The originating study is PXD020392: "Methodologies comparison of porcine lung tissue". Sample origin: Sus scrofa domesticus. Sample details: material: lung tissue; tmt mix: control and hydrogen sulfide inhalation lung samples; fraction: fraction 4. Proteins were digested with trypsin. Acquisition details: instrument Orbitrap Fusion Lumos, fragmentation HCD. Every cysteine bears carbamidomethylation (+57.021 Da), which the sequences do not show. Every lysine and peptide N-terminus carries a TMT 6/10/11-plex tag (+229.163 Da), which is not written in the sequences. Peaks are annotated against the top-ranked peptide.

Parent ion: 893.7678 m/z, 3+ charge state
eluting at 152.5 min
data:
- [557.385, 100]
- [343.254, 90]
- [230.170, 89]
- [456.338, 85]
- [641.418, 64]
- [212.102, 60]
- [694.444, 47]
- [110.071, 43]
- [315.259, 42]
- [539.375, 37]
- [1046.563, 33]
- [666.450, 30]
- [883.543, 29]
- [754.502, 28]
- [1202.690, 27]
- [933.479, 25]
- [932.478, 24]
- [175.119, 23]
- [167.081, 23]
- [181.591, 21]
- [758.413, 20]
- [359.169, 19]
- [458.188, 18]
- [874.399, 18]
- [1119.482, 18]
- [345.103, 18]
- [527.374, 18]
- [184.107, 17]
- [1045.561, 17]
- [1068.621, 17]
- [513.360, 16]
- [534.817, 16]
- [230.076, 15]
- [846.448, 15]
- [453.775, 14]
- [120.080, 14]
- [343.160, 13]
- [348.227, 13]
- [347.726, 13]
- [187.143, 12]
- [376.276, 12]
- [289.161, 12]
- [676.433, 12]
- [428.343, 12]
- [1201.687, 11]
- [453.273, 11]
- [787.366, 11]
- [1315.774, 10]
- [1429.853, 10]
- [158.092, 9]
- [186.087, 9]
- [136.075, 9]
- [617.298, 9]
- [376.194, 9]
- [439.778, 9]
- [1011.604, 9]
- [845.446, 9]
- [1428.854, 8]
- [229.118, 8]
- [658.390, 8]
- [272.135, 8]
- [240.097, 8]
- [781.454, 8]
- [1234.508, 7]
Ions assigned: 175.119 (y1 +R), 289.161 (y2 +N), 617.298 (y5 +AQE), 343.254 (b1 +I), 456.338 (b2 +L), 527.374 (b3 +A), 641.418 (b4 +N), 754.502 (b5 +L), 883.543 (b6 +E), 1011.604 (b7 +Q), 1068.621 (b8 +G), 158.092 (y1-NH3), 272.135 (y2-NH3), 787.366 (y7-CH4SO), 874.399 (y8-CH4SO), 1119.482 (y11-CH4SO), 1234.508 (y12-CH4SO), 315.259 (a1), 428.343 (a2), 230.076 (internal DGG), 230.170 (intact tag)
Possible identities:
- ILANLEQGLAEDGGMSSM(+15.99)AQENR (0.50)
- ILANLEQGLAEDGGM(+15.99)SSMAQENR (0.45)
The site of the modification is ambiguous.